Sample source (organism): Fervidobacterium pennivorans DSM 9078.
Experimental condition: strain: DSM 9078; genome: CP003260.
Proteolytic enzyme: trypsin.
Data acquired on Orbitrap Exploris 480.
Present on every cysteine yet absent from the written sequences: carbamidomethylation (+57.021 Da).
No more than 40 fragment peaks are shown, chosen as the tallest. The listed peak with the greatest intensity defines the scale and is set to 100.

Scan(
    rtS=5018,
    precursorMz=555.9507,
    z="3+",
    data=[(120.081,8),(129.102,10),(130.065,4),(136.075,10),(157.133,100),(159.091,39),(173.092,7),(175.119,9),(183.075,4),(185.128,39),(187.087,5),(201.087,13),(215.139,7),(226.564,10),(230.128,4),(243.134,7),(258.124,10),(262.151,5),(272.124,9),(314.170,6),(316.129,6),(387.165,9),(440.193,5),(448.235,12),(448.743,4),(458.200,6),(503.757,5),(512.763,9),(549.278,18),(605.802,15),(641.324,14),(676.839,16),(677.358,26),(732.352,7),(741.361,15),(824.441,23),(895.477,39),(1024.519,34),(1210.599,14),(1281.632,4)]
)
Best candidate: ALEAAWEAFKTWSR
Certainty: confident, 99%
Modifications: none; Molecular formula: C78H112N20O21; Explained intensity: 87%; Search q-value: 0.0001; From protein: L-glutamate gamma-semialdehyde dehydrogenase (Ferpe_1995, H9UEV0); Neutral mass: 1664.830 Da; Stretches of unproven order: A1-L2, F9-K10
Annotated peaks:
mz,ion
120.081,Imm-F
157.133,a2+
159.091,Imm-W
173.092,internal-EA-CO
175.119,y1+
183.075,internal-EA-H2O
185.128,b2+
201.087,internal-EA
215.139,internal-LE-CO
230.128,internal-AW-CO
243.134,internal-LE
258.124,internal-AW
262.151,y2+
272.124,internal-EAA
314.170,b3+
316.129,internal-WE
387.165,internal-AWE
448.235,y3+
458.200,internal-EAAW
503.757,y8-H2O++
512.763,y8++
549.278,y4+
605.802,y9++
641.324,y10++
676.839,y11++
732.352,y12-H2O++
741.361,y12++
824.441,y6+
895.477,y7+
1024.519,y8+
1210.599,y9+
1281.632,y10+